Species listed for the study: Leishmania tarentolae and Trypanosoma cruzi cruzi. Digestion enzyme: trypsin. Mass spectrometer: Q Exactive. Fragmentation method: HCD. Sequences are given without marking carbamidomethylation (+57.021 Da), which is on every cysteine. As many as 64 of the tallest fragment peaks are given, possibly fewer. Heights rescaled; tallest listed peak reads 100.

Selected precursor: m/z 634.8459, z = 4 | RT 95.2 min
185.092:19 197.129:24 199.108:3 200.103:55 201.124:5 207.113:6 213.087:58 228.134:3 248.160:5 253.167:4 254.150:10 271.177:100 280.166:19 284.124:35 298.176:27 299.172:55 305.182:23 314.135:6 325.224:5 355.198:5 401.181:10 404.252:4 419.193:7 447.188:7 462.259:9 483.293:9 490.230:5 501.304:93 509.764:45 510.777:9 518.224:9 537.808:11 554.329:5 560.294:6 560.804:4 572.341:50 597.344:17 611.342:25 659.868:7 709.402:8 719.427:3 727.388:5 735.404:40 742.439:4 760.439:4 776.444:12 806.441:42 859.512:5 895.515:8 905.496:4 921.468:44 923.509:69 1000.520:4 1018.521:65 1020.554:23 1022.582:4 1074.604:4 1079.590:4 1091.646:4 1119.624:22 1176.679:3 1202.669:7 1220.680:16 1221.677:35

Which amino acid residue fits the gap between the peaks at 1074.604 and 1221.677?
The residue matching the gap of 147.073 is phenylalanine (F), residue mass 147.068.

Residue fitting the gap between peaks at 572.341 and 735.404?
The difference is 163.063, which corresponds to tyrosine (Y), residue mass 163.063.

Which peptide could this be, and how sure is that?
AAGVPVKHVSAGFPVTPDAYAPVGTK - 99%

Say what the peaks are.
185.09	int PD-CO
197.13	int VP
199.11	int TP
200.10	b3
201.12	int VT
213.09	int PD
228.13	int AGV
248.16	y2
254.15	int GVP
271.18	a4
280.17	int PVT-H2O
284.12	int PDA
298.18	int PVT
299.17	b4
305.18	y3
314.14	int TPD
325.22	int PVK
355.20	int PVGT
404.25	y4
447.19	int PDAY
483.29	y5-H2O
501.30	y5
509.76	y10^2
518.22	int PDAYA
537.81	b12^2
554.33	y6-H2O
560.29	y11^2
572.34	y6
611.34	b13^2
659.87	b14^2
709.40	b15^2
735.40	y7
742.44	b8-H2O
806.44	y8
859.51	b9
921.47	y9
1000.52	y10-H2O
1018.52	y10
1074.60	b12
1221.68	b13

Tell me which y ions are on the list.
y2, y3, y4, y5, y6, y7, y8, y9, y10 and y11.

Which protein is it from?
Large ribosomal subunit protein uL3m (LtaPh_2900300, A0A640KS05, Leishmania tarentolae), residues 200 to 225.